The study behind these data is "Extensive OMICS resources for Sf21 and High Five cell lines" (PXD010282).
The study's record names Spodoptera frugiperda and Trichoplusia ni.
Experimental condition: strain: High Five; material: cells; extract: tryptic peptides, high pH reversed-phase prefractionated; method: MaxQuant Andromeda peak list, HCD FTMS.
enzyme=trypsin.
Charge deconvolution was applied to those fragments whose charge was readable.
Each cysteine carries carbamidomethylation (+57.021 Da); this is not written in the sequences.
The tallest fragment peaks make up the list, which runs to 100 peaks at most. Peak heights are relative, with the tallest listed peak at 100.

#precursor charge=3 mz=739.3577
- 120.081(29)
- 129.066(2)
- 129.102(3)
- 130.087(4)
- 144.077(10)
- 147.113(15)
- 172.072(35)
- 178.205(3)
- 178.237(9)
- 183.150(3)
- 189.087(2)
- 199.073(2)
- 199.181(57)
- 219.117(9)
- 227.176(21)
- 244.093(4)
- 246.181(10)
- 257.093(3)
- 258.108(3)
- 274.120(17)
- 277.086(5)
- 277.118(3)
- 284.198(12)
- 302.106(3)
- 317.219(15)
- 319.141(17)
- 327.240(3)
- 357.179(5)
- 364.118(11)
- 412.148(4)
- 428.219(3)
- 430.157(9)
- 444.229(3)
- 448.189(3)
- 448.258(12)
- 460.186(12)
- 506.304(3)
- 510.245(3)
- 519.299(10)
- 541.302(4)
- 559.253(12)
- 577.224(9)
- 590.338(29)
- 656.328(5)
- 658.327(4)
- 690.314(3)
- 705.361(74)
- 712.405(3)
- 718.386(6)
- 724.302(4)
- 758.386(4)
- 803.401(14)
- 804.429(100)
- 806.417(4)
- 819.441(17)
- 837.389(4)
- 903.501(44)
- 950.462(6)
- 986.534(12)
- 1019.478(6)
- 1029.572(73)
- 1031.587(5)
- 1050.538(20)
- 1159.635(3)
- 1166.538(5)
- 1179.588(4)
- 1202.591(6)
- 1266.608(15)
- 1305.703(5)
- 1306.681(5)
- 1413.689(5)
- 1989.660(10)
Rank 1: LIGADADFFSEM(ox)VVDAAMAVK
Certainty: confident, 99%
Could also be: -
Modifications: oxidation on M12
Formula: C98H154N22O32S2
Backbone bonds with an ion: 17 of 20
Protein's organism: Trichoplusia ni
Stretches of unproven order: A4-A6
Assigned peaks:
147.11  y1
246.18  y2
317.22  y3
448.26  y4
519.30  y5
590.34  y6
705.36  y7
804.43  y8
903.50  y9
1050.54  y10
1179.59  y11
1266.61  y12
1413.69  y13
227.18  b2
284.20  b3
541.30  b6
656.33  b7
803.40  b8
950.46  b9
1166.54  b11
129.10  y1-H2O
130.09  y1-NH3
986.53  y10-CH4SO
1019.48  b10-H2O
199.18  a2
129.07  int GA
244.09  int GAD
258.11  int ADA
277.09  int EM(ox)
357.18  int IGAD
364.12  int SEM(ox)
120.08  imm. F